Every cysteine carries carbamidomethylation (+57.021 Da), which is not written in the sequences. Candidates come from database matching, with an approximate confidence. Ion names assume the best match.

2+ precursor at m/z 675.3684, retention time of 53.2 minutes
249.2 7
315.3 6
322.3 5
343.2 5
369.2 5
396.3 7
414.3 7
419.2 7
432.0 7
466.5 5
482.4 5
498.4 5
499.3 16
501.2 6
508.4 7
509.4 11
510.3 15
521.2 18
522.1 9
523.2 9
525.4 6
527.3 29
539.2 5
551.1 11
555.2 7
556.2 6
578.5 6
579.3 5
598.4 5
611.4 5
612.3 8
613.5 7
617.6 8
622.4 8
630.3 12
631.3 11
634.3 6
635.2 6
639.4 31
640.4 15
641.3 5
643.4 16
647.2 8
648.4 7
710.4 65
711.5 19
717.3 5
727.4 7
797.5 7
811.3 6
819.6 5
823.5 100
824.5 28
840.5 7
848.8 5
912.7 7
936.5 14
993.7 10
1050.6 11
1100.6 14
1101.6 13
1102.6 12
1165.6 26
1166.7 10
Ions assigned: 396.3 (b5-18), 414.3 (b5), 499.3 (a6), 509.4 (b6-18), 510.3 (y4), 527.3 (b6), 639.4 (y5), 710.4 (y6), 711.5 (b8), 823.5 (y7), 824.5 (y7 M+1), 840.5 (b9), 936.5 (y8), 993.7 (y9), 1050.6 (y10), 1102.6 (b11), 1165.6 (y11), 1166.7 (y11 M+1)
Sequences that fit:
  IADGGILAEYVTK (confident)
Formula: C61H100N14O20
Mass error: -1.2 ppm
Matched intensity: 54%
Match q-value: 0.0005
Neutral mass: 1348.722 Da

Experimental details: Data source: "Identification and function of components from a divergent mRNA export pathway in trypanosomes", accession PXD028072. Sample species: Trypanosoma cruzi Dm28c. Recorded for this sample: strain: Dm28c; genotype: wild type. Protease used: trypsin. The experiment used LTQ Orbitrap XL ETD as its mass spectrometer. MS2 resolution: low (0.5 m/z tolerance).